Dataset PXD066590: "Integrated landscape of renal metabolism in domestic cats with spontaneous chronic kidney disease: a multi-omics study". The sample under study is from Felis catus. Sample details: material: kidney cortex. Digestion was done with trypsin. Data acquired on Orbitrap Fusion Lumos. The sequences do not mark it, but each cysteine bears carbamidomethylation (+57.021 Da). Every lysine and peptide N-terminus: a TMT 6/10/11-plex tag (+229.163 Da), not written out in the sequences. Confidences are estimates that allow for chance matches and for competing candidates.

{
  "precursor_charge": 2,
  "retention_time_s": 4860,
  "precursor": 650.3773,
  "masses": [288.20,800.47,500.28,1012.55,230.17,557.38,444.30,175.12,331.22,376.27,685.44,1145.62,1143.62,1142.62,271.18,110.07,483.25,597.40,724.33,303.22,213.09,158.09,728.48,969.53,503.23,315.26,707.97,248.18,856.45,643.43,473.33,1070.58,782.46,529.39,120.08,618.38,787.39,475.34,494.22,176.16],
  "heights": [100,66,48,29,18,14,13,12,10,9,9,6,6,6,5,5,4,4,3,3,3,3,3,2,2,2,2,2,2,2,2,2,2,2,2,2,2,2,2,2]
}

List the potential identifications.
TLLQDPDLR
ID confidence: 0.99
Other possibilities: none found

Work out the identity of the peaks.
175.12 is y1 | 288.20 is y2 | 500.28 is y4 | 856.45 is y7 | 969.53 is y8 | 331.22 is b1 | 444.30 is b2 | 557.38 is b3 | 685.44 is b4 | 800.47 is b5 | 1012.55 is b7 | 158.09 is y1-NH3 | 271.18 is y2-NH3 | 483.25 is y4-NH3 | 782.46 is b5-H2O | 303.22 is a1 | 529.39 is a3 | 213.09 is int DP | 230.17 is whole tag